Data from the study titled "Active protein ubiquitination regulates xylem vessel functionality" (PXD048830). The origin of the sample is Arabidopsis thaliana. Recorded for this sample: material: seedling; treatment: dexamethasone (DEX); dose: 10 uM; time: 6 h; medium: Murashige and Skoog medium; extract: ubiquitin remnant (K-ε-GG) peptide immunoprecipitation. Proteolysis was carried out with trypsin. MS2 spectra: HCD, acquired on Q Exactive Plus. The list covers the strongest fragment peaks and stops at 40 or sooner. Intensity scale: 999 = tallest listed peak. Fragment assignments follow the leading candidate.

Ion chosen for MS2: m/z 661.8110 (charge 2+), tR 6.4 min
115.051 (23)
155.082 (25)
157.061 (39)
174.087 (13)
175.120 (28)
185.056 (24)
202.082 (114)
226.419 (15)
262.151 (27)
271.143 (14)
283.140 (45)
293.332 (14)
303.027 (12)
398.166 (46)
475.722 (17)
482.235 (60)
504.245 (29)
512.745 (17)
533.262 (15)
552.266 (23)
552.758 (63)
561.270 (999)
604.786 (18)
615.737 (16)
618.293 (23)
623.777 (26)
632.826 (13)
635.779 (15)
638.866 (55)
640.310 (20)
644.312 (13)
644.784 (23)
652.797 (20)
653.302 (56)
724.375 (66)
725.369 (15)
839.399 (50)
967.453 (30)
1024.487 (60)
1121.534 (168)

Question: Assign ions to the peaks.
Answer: 175.120 [y1], 262.151 [y2], 482.235 [y4], 724.375 [y5], 839.399 [y6], 967.453 [y7], 1024.487 [y8], 512.745 [y8^2], 1121.534 [y9], 561.270 [y9^2], 618.293 [y10^2], 202.082 [b2], 475.722 [y7-NH3^2], 552.266 [y9-H2O^2], 552.758 [y9-NH3^2], 185.056 [b2-NH3], 174.087 [a2], 271.143 [a3], 652.797 [prec-H2O^2], 653.302 [prec-NH3^2], 155.082 [internal-PG], 283.140 [internal-PGQ], 398.166 [internal-PGQD]

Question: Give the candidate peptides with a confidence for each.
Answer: SNPGQDK(+114.04)GYSR (confidence 0.99)

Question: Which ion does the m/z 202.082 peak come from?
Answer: The peak at m/z 202.082 is the ion b2, which here means the first 2 residues (SN), charge 1+.

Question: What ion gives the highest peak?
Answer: m/z 561.270 is identified as y9^2, representing the last 9 residues (PGQDKGYSR), charge 2+.

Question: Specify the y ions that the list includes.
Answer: y1, y2, y4, y5, y6, y7, y8, y9 and y10.